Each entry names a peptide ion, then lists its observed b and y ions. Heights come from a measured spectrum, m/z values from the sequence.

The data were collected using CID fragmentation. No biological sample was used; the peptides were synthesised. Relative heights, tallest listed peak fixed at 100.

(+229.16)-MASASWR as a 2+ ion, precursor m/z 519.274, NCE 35
863.428[14] "b6",
677.337[100] "y6",
606.299[14] "y5",
590.317[31] "b4",
448.230[6] "y3",
432.248[19] "b2",
361.198[21] "y2",
339.172[1] "y6++",
175.119[15] "y1"

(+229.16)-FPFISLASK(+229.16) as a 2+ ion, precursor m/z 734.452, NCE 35
1092.629[17] "b8",
1091.666[100] "y8",
1005.597[7] "b7",
994.613[4] "y7",
934.560[7] "b6",
847.545[11] "y6",
821.476[9] "b5",
647.429[12] "y4",
621.360[12] "b3",
546.337[6] "y8++",
534.345[18] "y3",
474.291[1] "b2",
463.308[14] "y2",
377.239[37] "b1",
376.276[9] "y1"

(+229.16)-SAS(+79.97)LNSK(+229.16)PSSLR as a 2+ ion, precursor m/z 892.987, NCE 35
1610.855[19] "b11",
1468.772[6] "y11",
1410.739[16] "b9",
1397.735[4] "y10",
1230.737[43] "y9",
1226.655[30] "b7",
1117.653[19] "y8",
1003.610[17] "y7",
916.578[31] "y6",
869.397[62] "b6",
805.931[78] "b11++",
782.365[22] "b5",
749.389[21] "b10++",
734.890[100] "y11++",
699.371[17] "y10++",
668.322[13] "b4",
662.357[18] "b8++",
615.872[13] "y9++",
559.320[77] "y5",
555.238[11] "b3",
502.309[6] "y7++",
462.267[8] "y4",
458.793[7] "y6++",
388.239[21] "b2",
375.235[14] "y3",
317.202[10] "b1",
288.203[5] "y2"

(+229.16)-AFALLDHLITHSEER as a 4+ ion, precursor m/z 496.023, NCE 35
871.427[17] "y7",
860.508[40] "b6",
758.343[17] "y6",
745.481[21] "b5",
731.886[12] "y12++",
675.344[55] "y11++",
662.895[43] "b10++",
657.295[17] "y5",
632.397[100] "b4",
618.802[83] "y10++",
612.371[29] "b9++",
602.991[52] "b14+++",
561.289[60] "y9++",
559.977[21] "b13+++",
555.829[67] "b8++",
520.236[86] "y4",
519.313[86] "b3",
516.963[43] "b12+++",
499.287[14] "b7++",
488.260[69] "y12+++",
450.565[17] "y11+++",
448.276[19] "b2",
436.217[19] "y7++",
433.204[31] "y3",
412.870[31] "y10+++",
379.675[21] "y6++",
374.528[81] "y9+++",
329.151[24] "y5++",
304.162[38] "y2",
301.207[5] "b1",
253.452[17] "y6+++",
175.119[17] "y1"

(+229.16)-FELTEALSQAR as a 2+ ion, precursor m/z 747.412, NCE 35
1319.704[22] "b10",
1248.667[12] "b9",
1120.609[19] "b8",
1117.585[78] "y10",
1033.577[62] "b7",
988.542[97] "y9",
920.493[99] "b6",
875.458[77] "y8",
849.456[94] "b5",
774.410[30] "y7",
720.413[31] "b4",
645.368[97] "y6",
619.365[44] "b3",
574.331[13] "y5",
506.281[100] "b2",
461.247[27] "y4",
377.239[35] "b1",
374.215[5] "y3",
287.669[1] "y5++",
246.156[2] "y2"

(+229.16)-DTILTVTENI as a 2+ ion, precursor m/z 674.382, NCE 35
1216.662[2] "b9",
1102.619[31] "b8",
973.577[17] "b7",
872.529[100] "b6",
789.435[7] "y7",
773.461[19] "b5",
575.304[9] "y5",
559.329[33] "b3",
476.235[33] "y4",
446.245[3] "b2",
375.187[3] "y3",
345.197[15] "b1",
246.145[12] "y2"

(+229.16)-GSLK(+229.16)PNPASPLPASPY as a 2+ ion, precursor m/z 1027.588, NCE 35
1776.042[2] "b14",
1689.010[1] "b13",
1567.868[1] "y13",
1520.920[34] "b11",
1407.836[1] "b10",
1310.783[33] "b9",
1223.751[19] "b8",
1210.610[10] "y12",
1152.714[1] "b7",
1055.661[21] "b6",
999.515[7] "y10",
941.618[1] "b5",
937.051[2] "b15++",
888.525[100] "b14++",
844.566[56] "b4",
831.425[12] "y8",
809.490[4] "b12++",
760.964[55] "b11++",
744.393[9] "y7",
704.422[4] "b10++",
655.895[19] "b9++",
647.340[10] "y6",
612.379[12] "b8++",
534.256[16] "y5",
487.308[1] "b3",
366.166[3] "y3"

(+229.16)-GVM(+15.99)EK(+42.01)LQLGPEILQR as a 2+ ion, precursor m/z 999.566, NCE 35
1824.014[8] "b14",
1711.941[2] "y14",
1695.955[5] "b13",
1612.873[6] "y13",
1582.871[6] "b12",
1469.787[9] "b11",
1465.837[10] "y12",
1336.795[31] "y11",
1243.692[27] "b9",
1186.670[44] "b8",
1166.689[34] "y10",
1073.586[28] "b7",
1053.605[31] "y9",
945.528[25] "b6",
925.547[40] "y8",
856.474[2] "y14++",
832.444[23] "b5",
812.462[100] "y7",
806.940[1] "y13++",
755.441[33] "y6",
668.901[1] "y11++",
662.338[12] "b4",
593.839[1] "b8++",
537.297[1] "b7++",
533.295[6] "b3",
529.346[25] "y4",
416.262[7] "y3",
386.260[12] "b2",
303.178[2] "y2",
287.192[4] "b1"

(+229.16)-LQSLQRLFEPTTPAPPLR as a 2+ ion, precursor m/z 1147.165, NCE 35
1812.022[22] "b14",
1735.985[2] "y15",
1643.932[7] "b12",
1542.884[5] "b11",
1441.836[2] "b10",
1344.784[85] "b9",
1338.742[11] "y12",
1225.658[9] "y11",
1215.741[7] "b8",
1078.589[7] "y10",
1068.673[29] "b7",
1060.109[22] "b17++",
1003.567[7] "b16++",
976.042[4] "y17++",
955.589[13] "b6",
949.547[100] "y9",
912.012[7] "y16++",
906.514[13] "b14++",
870.996[7] "b13++",
868.496[5] "y15++",
852.494[4] "y8",
822.470[5] "b12++",
811.954[2] "y14++",
799.488[9] "b5",
771.946[4] "b11++",
751.446[5] "y7",
747.925[2] "y13++",
721.422[4] "b10++",
672.896[5] "b9++",
671.429[5] "b4",
650.398[15] "y6",
558.345[5] "b3",
482.309[11] "y4",
471.313[5] "b2",
343.254[2] "b1"

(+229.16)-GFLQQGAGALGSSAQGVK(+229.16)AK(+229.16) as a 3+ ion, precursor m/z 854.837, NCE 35
1760.043[10] "y15",
1758.934[10] "b17",
1659.865[3] "b16",
1631.984[7] "y13",
1602.844[17] "b15",
1574.963[3] "y12",
1503.926[10] "y11",
1474.785[13] "b14",
1403.748[10] "b13",
1390.842[40] "y10",
1333.820[13] "y9",
1316.716[13] "b12",
1246.788[20] "y8",
1229.684[17] "b11",
1172.662[47] "b10",
1159.756[27] "y7",
1138.660[20] "y19++",
1094.118[37] "b19++",
1088.719[37] "y6",
1065.126[23] "y18++",
1059.578[90] "b9",
1058.599[83] "b18++",
1008.584[27] "y17++",
988.541[33] "b8",
960.661[77] "y5",
944.554[40] "y16++",
931.520[50] "b7",
903.639[27] "y4",
880.525[60] "y15++",
860.483[23] "b6",
816.496[43] "y13++",
804.571[100] "y3",
803.461[83] "b5",
787.985[23] "y12++",
752.467[33] "y11++",
695.925[63] "y10++",
675.403[80] "b4",
667.414[33] "y9++",
623.898[23] "y8++",
580.382[30] "y7++",
547.344[47] "b3",
544.863[30] "y6++",
480.834[43] "y5++",
452.323[10] "y4++",
447.313[37] "y2",
434.260[40] "b2",
402.789[17] "y3++",
376.276[33] "y1",
287.192[10] "b1"

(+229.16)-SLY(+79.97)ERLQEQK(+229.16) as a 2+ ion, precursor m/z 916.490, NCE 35
1456.703[32] "b9",
1402.693[11] "y8",
1328.645[58] "b8",
1199.602[31] "b7",
1159.663[13] "y7",
1071.544[16] "b6",
1030.621[66] "y6",
958.460[14] "b5",
874.520[70] "y5",
802.359[82] "b4",
761.435[46] "y4",
758.392[13] "y9++",
728.855[13] "b9++",
701.850[5] "y8++",
673.316[26] "b3",
664.826[8] "b8++",
633.377[41] "y3",
600.305[7] "b7++",
536.276[2] "b6++",
515.814[13] "y6++",
504.334[100] "y2",
479.733[4] "b5++",
437.763[1] "y5++",
430.286[19] "b2",
376.276[74] "y1",
317.202[14] "b1"

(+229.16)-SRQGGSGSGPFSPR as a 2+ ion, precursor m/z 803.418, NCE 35
1431.718[43] "b13",
1334.665[52] "b12",
1289.635[10] "y13",
1247.633[38] "b11",
1133.533[67] "y12",
1100.565[5] "b10",
1005.475[52] "y11",
1003.512[29] "b9",
948.453[19] "y10",
946.490[14] "b8",
891.432[10] "y9",
859.458[10] "b7",
747.378[24] "y7",
716.363[67] "b13++",
715.405[33] "b5",
667.836[100] "b12++",
660.346[29] "y6",
658.383[19] "b4",
645.321[29] "y13++",
624.320[48] "b11++",
603.325[24] "y5",
601.362[19] "b3",
567.270[10] "y12++",
550.786[14] "b10++",
506.272[5] "y4",
503.241[10] "y11++",
502.260[10] "b9++",
474.730[10] "y10++",
473.303[38] "b2",
446.220[10] "y9++",
430.233[10] "b7++",
402.704[10] "y8++",
359.204[14] "y3",
317.202[10] "b1",
272.172[19] "y2"

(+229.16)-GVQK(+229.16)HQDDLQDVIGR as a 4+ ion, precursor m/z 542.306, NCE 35
1030.516[4] "y9",
915.489[5] "y8",
911.497[1] "b12++",
861.962[3] "b11++",
804.449[2] "b10++",
800.462[7] "y7",
740.420[12] "b9++",
687.378[16] "y6",
683.878[15] "b8++",
664.702[2] "b14+++",
648.321[1] "y11++",
626.364[3] "b7++",
608.000[3] "b12+++",
579.791[2] "y10++",
574.977[55] "b11+++",
559.320[25] "y5",
514.319[1] "b3",
504.821[38] "b5++",
493.949[19] "b9+++",
456.254[100] "b8+++",
444.293[15] "y4",
436.292[6] "b4++",
417.912[29] "b7+++",
386.260[2] "b2",
379.570[17] "b6+++",
345.224[9] "y3",
336.883[4] "b5+++",
232.140[3] "y2"